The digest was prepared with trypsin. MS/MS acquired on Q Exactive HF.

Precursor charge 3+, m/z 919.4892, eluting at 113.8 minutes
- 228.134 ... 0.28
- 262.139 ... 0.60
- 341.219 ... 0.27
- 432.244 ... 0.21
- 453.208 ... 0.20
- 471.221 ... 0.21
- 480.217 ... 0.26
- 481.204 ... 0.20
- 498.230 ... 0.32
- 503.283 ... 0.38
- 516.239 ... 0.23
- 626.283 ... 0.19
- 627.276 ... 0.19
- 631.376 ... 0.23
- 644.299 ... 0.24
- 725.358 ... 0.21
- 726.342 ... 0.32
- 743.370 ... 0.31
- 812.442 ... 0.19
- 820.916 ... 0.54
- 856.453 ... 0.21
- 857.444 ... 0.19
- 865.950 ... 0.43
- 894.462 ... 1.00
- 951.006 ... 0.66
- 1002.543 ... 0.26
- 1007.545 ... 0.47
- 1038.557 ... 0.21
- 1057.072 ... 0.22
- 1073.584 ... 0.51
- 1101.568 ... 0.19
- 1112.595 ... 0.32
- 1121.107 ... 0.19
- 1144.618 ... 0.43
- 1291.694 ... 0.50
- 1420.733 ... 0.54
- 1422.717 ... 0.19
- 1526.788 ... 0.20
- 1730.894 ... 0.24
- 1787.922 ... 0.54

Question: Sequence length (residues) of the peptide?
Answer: Residue count: 27.

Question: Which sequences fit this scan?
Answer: AGSNSVQVIIGPNVEFAAEELKAAVKD (0.99)

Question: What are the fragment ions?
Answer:
y17^2	894.462
y18^2	951.006
y2	262.139
y13	1420.733
y17	1787.922
y10	1073.584
y12	1291.694
y19^2	1007.545
y11	1144.618
y16^2	865.950
y5	503.283
b6-H2O	498.230
y21-NH3^2	1112.595
b8-NH3	726.342
b8	743.370
int VQ	228.134
int QVI	341.219
y9	1002.543
b7	644.299
y16	1730.894
y6	631.376
b6	516.239
y20^2	1057.072
y4	432.244
b8-H2O	725.358
b9	856.453
y21^2	1121.107
y16-NH3^2	857.444
b7-NH3	627.276
b7-H2O	626.283

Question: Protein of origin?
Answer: PTS system N-acetylglucosamine-specific transporter subunit IICB (BATR1942_01455, A0ABM5LU30), residues 427 to 453.